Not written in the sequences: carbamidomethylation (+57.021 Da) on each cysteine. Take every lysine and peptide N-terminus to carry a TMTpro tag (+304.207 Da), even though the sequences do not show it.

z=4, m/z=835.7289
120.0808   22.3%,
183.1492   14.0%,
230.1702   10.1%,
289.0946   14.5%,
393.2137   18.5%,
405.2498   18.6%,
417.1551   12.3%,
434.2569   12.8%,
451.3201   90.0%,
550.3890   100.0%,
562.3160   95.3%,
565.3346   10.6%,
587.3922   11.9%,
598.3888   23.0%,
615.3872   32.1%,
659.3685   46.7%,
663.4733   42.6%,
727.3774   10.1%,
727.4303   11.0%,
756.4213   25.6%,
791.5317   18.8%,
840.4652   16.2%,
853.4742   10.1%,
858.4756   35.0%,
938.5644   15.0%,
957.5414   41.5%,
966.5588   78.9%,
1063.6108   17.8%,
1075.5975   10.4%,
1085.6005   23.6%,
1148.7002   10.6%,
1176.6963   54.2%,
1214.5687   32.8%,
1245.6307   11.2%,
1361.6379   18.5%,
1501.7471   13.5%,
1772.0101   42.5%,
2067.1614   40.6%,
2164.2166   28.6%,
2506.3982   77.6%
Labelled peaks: 451.3201 [y1] | 550.3890 [y2] | 663.4733 [y3] | 791.5317 [y4] | 1772.0101 [y13] | 2067.1614 [y16] | 2164.2166 [y17] | 434.2569 [b1] | 562.3160 [b2] | 659.3685 [b3] | 756.4213 [b4] | 853.4742 [b5] | 966.5588 [b6] | 1063.6108 [b7] | 1176.6963 [b8] | 938.5644 [a6] | 1148.7002 [a8] | 289.0946 [int(QC)] | 393.2137 [int(PPPT)] | 405.2498 [int(PPPL)] | 417.1551 [int(QCQ)] | 565.3346 [int(PPGTLV)] | 615.3872 [int(PPPLPL)]
Peptide: EQPPPLPLPPPTPPGTLVQCQQIVK 99%
PTMs: only the fixed ones | Elemental formula: C141[13C]14H253N33[15N]4O41S | Calculated monoisotopic mass: 3338.8922 Da | Mass error: -1.7 ppm | Matched intensity: 69% | Backbone bonds with an ion: 14 of 24 | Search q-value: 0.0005 | Measured neutral mass: 3338.886 Da | Stretches of unproven order: P10-T12, P13-Q21

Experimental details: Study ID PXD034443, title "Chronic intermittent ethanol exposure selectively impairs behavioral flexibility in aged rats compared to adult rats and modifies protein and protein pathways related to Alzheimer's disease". The specimen is from Rattus norvegicus. Sample conditions: material: hippocampus; time: young adult (8 weeks old at start); tmt mix: ethanol gavage and water gavage rats; fraction: 7. The proteins had been digested by trypsin. Instrument used: Q Exactive HF.